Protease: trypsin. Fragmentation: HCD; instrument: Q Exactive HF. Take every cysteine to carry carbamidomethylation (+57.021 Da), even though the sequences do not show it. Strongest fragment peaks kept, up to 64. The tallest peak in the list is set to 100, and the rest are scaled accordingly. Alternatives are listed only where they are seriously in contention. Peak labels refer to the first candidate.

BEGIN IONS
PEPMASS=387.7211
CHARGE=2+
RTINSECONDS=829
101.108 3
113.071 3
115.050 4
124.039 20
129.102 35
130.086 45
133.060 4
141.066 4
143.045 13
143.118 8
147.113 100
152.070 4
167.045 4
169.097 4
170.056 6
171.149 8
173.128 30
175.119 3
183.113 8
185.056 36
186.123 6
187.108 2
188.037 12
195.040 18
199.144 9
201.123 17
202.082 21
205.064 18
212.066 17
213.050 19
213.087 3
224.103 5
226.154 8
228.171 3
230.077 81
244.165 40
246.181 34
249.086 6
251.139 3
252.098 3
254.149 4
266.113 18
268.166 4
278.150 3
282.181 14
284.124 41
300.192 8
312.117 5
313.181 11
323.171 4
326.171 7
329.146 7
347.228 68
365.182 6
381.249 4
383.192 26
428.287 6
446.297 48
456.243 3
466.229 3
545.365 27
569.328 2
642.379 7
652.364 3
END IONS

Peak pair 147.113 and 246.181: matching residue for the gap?
The match is valine (V): gap 99.068, residue mass 99.068.

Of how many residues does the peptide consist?
Number of residues: 7.

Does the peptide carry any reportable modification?
No, there is none to report.

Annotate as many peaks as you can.
y1 147.113, y2 246.181, y3 347.228, y4 446.297, y5 545.365, b2 230.077, b3 329.146, y1-H2O 129.102, y1-NH3 130.086, y2-H2O 228.171, y4-H2O 428.287, y6-NH3 642.379, b2-H2O 212.066, b2-NH3 213.050, b3-NH3 312.117, a2 202.082, internal-VV-CO 171.149, internal-VT-CO 173.128, internal-VT-H2O 183.113, internal-VV 199.144, internal-VT 201.123, internal-VVT-H2O 282.181, internal-VVT 300.192, imm. K 101.108

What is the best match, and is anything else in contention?
1) DNVVTVK - 99%

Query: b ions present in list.
b2 and b3.

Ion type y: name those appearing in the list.
y1, y2, y3, y4 and y5.

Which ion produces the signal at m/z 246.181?
m/z 246.181: y2, the last 2 residues (VK), charge 1+.

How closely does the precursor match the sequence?
m/z (calc) = 387.7214; error = -0.9 ppm.